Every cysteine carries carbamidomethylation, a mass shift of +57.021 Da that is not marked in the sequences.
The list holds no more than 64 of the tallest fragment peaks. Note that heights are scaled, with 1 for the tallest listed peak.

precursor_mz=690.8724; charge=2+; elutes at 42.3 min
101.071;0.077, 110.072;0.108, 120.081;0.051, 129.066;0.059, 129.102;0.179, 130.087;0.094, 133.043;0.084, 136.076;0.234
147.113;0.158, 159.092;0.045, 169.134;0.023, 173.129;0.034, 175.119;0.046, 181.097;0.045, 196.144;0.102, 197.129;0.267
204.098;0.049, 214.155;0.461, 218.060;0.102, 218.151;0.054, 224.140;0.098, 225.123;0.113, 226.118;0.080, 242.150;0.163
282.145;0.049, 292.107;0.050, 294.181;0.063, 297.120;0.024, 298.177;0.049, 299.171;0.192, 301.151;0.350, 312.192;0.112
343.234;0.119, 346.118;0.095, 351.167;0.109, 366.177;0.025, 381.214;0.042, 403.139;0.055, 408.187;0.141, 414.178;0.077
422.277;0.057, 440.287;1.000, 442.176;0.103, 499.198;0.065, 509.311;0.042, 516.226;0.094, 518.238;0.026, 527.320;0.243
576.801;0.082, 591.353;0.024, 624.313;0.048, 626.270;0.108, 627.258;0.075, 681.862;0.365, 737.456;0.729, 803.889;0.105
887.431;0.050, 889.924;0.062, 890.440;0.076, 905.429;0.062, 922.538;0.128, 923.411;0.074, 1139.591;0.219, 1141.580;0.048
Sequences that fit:
1. QLGCGQPLSPPVK | 99%
Modifications: only the fixed ones; Calculated mass: 1379.7231 Da; Error: +5.2 ppm; Bond coverage: 9 of 12; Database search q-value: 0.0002; Source protein: SRCR domain-containing protein (PRSS12, A0ABI7X0T3); Position in protein: 439-451; Organism: Felis catus; Neutral mass: 1379.730 Da
Peaks accounted for:
y1	147.113
y3	343.234
y4	440.287
y5	527.320
y7	737.456
y9	922.538
y11	1139.591
b2	242.150
b3	299.171
b5	516.226
y1-H2O	129.102
y1-NH3	130.087
y4-H2O	422.277
y5-H2O	509.311
y6-NH3++	312.192
b2-H2O	224.140
b2-NH3	225.123
b3-NH3	282.145
b4-NH3	442.176
b5-NH3	499.198
b6-H2O	626.270
b6-NH3	627.258
a1	101.071
a2	214.155
prec-H2O++	681.862
internal PV-CO	169.134
internal PV	197.129
internal GC	218.060
internal QP	226.118
internal PPV	294.181
internal PLS	298.177
internal CGQ	346.118
internal SPPV	381.214
internal GCGQ	403.139
internal PLSPPV	591.353
imm. C(cam)	133.043

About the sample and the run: Species sampled: Felis catus. enzyme=trypsin. Instrument and fragmentation method: Q Exactive, HCD.